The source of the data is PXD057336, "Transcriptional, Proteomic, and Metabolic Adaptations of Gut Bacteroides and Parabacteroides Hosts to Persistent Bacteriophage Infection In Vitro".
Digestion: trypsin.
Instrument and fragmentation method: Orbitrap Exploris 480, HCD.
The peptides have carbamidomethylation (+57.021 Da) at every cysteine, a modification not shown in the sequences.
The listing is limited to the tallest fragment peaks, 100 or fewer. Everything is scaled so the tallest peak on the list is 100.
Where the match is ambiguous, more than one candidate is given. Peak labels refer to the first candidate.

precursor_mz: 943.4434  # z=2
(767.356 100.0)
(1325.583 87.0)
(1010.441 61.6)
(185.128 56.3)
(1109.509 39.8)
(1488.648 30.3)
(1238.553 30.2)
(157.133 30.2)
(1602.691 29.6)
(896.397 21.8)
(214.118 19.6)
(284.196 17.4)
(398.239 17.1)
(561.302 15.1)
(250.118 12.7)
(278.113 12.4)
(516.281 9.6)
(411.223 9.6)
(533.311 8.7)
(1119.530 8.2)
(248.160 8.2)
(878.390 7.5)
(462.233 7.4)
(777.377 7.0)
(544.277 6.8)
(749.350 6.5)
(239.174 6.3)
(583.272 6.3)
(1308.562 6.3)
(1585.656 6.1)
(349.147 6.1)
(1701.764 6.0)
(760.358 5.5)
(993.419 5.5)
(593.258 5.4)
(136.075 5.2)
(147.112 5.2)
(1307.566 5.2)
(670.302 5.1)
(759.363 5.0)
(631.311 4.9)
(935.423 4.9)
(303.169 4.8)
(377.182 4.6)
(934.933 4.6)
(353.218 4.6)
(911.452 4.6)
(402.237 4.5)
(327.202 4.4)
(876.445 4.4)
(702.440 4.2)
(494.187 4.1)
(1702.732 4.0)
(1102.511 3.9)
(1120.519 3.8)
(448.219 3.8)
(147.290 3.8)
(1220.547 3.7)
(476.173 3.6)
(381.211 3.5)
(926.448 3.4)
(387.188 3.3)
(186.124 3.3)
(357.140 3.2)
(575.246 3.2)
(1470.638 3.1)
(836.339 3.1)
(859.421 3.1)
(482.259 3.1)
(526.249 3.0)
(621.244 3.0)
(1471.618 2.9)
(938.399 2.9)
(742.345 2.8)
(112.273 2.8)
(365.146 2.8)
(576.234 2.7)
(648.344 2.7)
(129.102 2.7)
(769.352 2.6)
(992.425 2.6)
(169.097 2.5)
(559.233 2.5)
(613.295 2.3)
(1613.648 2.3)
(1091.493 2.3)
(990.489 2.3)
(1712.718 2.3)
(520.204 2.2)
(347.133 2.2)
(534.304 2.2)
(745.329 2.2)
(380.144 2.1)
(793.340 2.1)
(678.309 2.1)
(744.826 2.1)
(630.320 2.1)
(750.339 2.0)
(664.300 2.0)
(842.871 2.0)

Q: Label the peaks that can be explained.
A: y1+ at 147.112, y2+ at 248.160, y3+ at 411.223, y4+ at 526.249, y5+ at 583.272, y6+ at 670.302, y7+ at 767.356, y8+ at 896.397, y9+ at 1010.441, y10+ at 1109.509, y11+ at 1238.553, y12+ at 1325.583, y13+ at 1488.648, y13++ at 744.826, y14+ at 1602.691, y15+ at 1701.764, b2+ at 185.128, b3+ at 284.196, b4+ at 398.239, b5+ at 561.302, b7+ at 777.377, b8+ at 876.445, b9+ at 990.489, b10+ at 1119.530, y1-H2O+ at 129.102, y7-H2O+ at 749.350, y8-H2O+ at 878.390, y9-H2O+ at 992.425, y9-NH3+ at 993.419, y10-H2O+ at 1091.493, y11-H2O+ at 1220.547, y12-H2O+ at 1307.566, y12-NH3+ at 1308.562, y13-H2O+ at 1470.638, y13-NH3+ at 1471.618, y14-NH3+ at 1585.656, y14-NH3++ at 793.340, y15-NH3++ at 842.871, b4-NH3+ at 381.211, b5-NH3+ at 544.277, b6-H2O+ at 630.320, b6-NH3+ at 631.311, b7-H2O+ at 759.363, b8-NH3+ at 859.421, b10-NH3+ at 1102.511, a2+ at 157.133, a5+ at 533.311, parent-NH3++ at 934.933, internal VN-CO at 186.124, internal VN at 214.118, internal NY-CO at 250.118, internal NY at 278.113, internal LVN at 327.202, internal NYS-H2O at 347.133, internal PSGD at 357.140, internal NYS at 365.146, internal VNY at 377.182, internal YSE at 380.144, internal NYSE at 494.187, internal PSGDY at 520.204, imm(Y) at 136.075, y13++ 13C at 745.329

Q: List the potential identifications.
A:
1) ALVNYSEVNEPSGDYTK [99%]